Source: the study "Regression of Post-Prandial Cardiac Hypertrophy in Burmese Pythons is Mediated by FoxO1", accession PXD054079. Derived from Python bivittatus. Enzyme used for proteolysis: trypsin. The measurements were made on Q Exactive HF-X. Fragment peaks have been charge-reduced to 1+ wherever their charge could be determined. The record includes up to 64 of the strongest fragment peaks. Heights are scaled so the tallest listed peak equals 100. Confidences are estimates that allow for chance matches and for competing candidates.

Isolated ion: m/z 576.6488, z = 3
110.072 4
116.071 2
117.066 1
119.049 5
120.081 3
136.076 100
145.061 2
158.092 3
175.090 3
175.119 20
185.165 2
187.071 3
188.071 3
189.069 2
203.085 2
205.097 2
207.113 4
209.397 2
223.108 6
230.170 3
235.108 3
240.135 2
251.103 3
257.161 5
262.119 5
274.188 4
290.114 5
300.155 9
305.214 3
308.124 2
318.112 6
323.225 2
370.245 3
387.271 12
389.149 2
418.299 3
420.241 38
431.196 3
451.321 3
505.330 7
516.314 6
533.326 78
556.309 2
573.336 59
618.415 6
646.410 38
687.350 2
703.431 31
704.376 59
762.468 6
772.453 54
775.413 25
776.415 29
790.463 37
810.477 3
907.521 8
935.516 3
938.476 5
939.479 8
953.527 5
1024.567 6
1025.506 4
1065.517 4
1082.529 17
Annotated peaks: 117.066 [internal-GS-CO], 136.076 [imm(Y)], 145.061 [internal-GS], 158.092 [y1-NH3], 175.090 [internal-AM-CO], 175.119 [y1], 187.071 [internal-GE], 189.069 [internal-MG], 203.085 [internal-AM], 207.113 [internal-YA-CO], 223.108 [internal-SY-CO], 235.108 [internal-YA], 251.103 [internal-SY], 257.161 [y2-NH3], 274.188 [y2], 290.114 [internal-GSY-H2O], 300.155 [internal-GEL], 305.214 [intact tag], 308.124 [internal-GSY], 318.112 [internal-MGE], 370.245 [y3-NH3], 387.271 [y3], 389.149 [internal-AMGE], 420.241 [b1], 431.196 [internal-MGEL], 505.330 [a2], 516.314 [y4], 533.326 [b2], 556.309 [y5-NH3], 573.336 [y5], 618.415 [a3], 646.410 [b3], 687.350 [y6-NH3], 703.431 [b4], 704.376 [y6], 762.468 [a5], 772.453 [b5-H2O], 775.413 [y7], 790.463 [b5], 935.516 [b6-H2O], 938.476 [y8], 953.527 [b6], 1024.567 [b7], 1025.506 [y9], 1082.529 [y10]
Call: [+304.2071]-DLIGSYAMGELVR
P(correct): 99%
PTMs: a TMTpro tag on the N-terminus | Backbone bonds with an ion: 12 of 12 | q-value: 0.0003 | From protein: Armadillo repeat protein deleted in velo-cardio-facial syndrome isoform X1 (ARVCF, A0A9F5MR08) | Residues: 767-779 | Species: Python bivittatus